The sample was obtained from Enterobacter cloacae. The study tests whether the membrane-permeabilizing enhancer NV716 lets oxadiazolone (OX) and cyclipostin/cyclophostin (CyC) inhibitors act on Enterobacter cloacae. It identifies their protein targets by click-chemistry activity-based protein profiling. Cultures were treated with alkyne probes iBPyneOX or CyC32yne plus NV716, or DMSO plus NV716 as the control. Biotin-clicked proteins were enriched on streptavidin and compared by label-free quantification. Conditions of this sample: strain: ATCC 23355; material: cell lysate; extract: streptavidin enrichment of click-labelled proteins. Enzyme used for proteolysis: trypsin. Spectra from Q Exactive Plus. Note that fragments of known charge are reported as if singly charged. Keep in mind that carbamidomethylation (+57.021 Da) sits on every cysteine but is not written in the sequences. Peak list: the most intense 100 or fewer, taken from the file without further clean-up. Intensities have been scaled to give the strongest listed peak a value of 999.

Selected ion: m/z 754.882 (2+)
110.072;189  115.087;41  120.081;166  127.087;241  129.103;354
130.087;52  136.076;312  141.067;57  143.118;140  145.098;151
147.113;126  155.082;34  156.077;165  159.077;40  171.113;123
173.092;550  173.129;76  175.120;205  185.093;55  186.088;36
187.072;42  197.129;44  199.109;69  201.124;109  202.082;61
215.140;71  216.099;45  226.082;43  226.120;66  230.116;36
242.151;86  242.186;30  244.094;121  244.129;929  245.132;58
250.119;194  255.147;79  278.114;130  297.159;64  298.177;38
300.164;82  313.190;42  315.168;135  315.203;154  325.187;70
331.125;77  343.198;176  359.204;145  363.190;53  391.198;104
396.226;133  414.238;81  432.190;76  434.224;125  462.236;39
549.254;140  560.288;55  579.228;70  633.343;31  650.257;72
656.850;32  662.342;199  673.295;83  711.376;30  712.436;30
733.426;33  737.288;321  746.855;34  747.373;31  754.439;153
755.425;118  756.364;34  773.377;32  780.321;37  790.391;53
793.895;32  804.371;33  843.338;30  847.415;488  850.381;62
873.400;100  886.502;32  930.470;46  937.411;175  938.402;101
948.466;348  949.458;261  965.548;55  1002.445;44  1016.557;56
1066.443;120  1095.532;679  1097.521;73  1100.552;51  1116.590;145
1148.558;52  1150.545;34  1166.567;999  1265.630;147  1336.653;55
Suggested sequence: TAAVAFTGQIDATDK
Match probability: 0.99
Elemental formula: C65H105N17O24
Theoretical neutral mass: 1507.7518 Da
Intensity explained: 55%
Cleavages seen: 12 of 14
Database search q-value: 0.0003
Neutral mass: 1507.749 Da
Order not fixed by the main ion series: T1-A2, T13-D14
Peak identities: 147.113 y1, 363.190 y3, 434.224 y4, 549.254 y5, 790.391 y7, 948.466 y9, 1095.532 y10, 1166.567 y11, 1265.630 y12, 1336.653 y13, 173.092 b2, 244.129 b3, 343.198 b4, 414.238 b5, 662.342 b7, 847.415 b9, 129.103 y1-H2O, 130.087 y1-NH3, 773.377 y7-NH3, 930.470 y9-H2O, 1148.558 y11-H2O, 155.082 b2-H2O, 226.120 b3-H2O, 325.187 b4-H2O, 396.226 b5-H2O, 145.098 a2, 315.203 a4, 141.067 int(TG-H2O), 143.118 int(AV-CO), 159.077 int(TG), 171.113 int(AV), 186.088 int(GQ), 187.072 int(DA), 242.151 int(QI), 120.081 imm. F, 245.132 b3 isotope